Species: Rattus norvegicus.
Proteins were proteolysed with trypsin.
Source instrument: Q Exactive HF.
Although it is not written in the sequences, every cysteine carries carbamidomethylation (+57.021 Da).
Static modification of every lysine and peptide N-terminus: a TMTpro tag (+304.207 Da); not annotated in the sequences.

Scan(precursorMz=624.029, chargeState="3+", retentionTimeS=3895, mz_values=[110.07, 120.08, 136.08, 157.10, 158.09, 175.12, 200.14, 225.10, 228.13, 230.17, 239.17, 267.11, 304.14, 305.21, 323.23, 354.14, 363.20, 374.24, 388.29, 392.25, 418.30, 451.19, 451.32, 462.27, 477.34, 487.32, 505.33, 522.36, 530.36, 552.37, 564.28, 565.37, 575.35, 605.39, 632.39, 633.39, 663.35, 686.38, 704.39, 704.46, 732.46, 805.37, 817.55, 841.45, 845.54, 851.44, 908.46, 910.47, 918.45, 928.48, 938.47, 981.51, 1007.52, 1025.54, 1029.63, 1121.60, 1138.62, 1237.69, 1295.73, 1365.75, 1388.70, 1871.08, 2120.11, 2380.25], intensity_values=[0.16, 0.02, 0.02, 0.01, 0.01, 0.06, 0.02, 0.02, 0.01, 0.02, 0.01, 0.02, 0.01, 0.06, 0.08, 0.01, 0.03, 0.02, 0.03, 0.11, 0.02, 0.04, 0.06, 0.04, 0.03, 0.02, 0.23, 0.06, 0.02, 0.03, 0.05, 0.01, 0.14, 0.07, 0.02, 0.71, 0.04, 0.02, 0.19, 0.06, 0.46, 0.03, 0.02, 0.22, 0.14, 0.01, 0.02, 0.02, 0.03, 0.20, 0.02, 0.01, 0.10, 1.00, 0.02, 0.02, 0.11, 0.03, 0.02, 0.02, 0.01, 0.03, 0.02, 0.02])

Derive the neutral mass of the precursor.
The m/z less the proton mass (1.00728), all multiplied by 3, is 1869.065 Da.

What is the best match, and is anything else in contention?
SIQVLPSHELVSTR
Conf.: 99%
Could also be: none in contention

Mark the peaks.
110.07 imm H, 158.09 y1-NH3, 175.12 y1, 200.14 QV-CO internal, 225.10 SH internal, 228.13 QV internal, 267.11 HE internal, 305.21 intact tag, 354.14 SHE internal, 363.20 y3, 392.25 b1, 451.19 PSHE internal, 462.27 y4, 477.34 a2, 487.32 b2-H2O, 505.33 b2, 564.28 PSHEL internal, 575.35 y5, 605.39 a3, 633.39 b3, 663.35 PSHELV internal, 686.38 y6-H2O, 704.39 y6, 704.46 a4, 732.46 b4, 817.55 a5, 841.45 y7, 845.54 b5, 910.47 y8-H2O, 928.48 y8, 1007.52 y9-H2O, 1025.54 y9, 1029.63 b7, 1121.60 y10-NH3, 1138.62 y10, 1237.69 y11, 1295.73 b9, 1365.75 y12

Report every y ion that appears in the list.
y1, y3, y4, y5, y6, y7, y8, y9, y10, y11 and y12.

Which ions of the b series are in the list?
b1, b2, b3, b4, b5, b7 and b9.

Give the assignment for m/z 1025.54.
The ion y9 gives the peak at m/z 1025.54; it corresponds to the last 9 residues (PSHELVSTR), charge 1+.